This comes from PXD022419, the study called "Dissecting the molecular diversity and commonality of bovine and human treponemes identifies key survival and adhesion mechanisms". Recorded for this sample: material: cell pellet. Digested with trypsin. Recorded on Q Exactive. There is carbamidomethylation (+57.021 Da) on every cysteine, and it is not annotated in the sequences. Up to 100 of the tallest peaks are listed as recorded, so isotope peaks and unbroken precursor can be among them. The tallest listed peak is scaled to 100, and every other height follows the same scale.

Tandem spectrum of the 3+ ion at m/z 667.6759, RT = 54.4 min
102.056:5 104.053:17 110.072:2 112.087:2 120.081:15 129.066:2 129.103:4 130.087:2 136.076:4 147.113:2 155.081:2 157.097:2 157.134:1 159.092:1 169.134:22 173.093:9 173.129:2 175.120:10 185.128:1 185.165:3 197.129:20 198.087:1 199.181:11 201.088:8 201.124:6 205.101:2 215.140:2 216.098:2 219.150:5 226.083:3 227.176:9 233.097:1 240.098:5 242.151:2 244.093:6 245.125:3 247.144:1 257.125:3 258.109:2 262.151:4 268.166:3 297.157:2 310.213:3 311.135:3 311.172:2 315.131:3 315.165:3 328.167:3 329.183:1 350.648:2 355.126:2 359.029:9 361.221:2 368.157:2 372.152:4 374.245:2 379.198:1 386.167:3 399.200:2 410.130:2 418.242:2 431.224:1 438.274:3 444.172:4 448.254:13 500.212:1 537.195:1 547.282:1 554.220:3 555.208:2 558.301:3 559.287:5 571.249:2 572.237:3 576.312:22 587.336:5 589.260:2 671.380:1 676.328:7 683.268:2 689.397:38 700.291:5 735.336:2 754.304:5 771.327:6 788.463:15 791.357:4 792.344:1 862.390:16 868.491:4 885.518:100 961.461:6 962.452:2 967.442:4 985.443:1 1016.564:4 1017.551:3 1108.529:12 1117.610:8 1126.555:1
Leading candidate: AENEQQALTMPVIQSVSR [confident]
Chemical formula: C83H141N25O30S
Backbone bonds with an ion: 16 of 17
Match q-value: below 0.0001
Protein match: Uncharacterized protein (HMPREF9195_00544, A0AA87NTT5)
Precursor neutral mass: 2000.006 Da
Order taken from the database: A1-E2
Annotated peaks: immonium E at 102.056, immonium M at 104.053, immonium R-NH3 at 112.087, AL-CO internal at 157.134, PV-CO internal at 169.134, a2 at 173.093, y1 at 175.120, AL internal at 185.128, PV internal at 197.129, QS-H2O internal at 198.087, b2 at 201.088, TM-CO internal at 205.101, LT internal at 215.140, QS internal at 216.098, EN-H2O internal at 226.083, TM internal at 233.097, EQ-H2O internal at 240.098, IQ internal at 242.151, EN internal at 244.093, y2-NH3 at 245.125, QQ internal at 257.125, EQ internal at 258.109, y2 at 262.151, QSV-H2O internal at 297.157, PVI internal at 310.213, IQS-H2O internal at 311.172, b3 at 315.131, QSV internal at 315.165, IQS internal at 329.183, y3 at 361.221, EQQ-H2O internal at 368.157, NEQ internal at 372.152, EQQ internal at 386.167, y4-NH3 at 431.224, PVIQ internal at 438.274, b4 at 444.172, y4 at 448.254, NEQQ internal at 500.212, b5-H2O at 554.220, b5-NH3 at 555.208, y5-H2O at 558.301, y5-NH3 at 559.287, b5 at 572.237, y5 at 576.312, y6-H2O at 671.380, b6-NH3 at 683.268, y6 at 689.397, b6 at 700.291, b7-NH3 at 754.304, b7 at 771.327, y7 at 788.463, y8-NH3 at 868.491, y8 at 885.518, b9-H2O at 967.442, y9 at 1016.564, y10 at 1117.610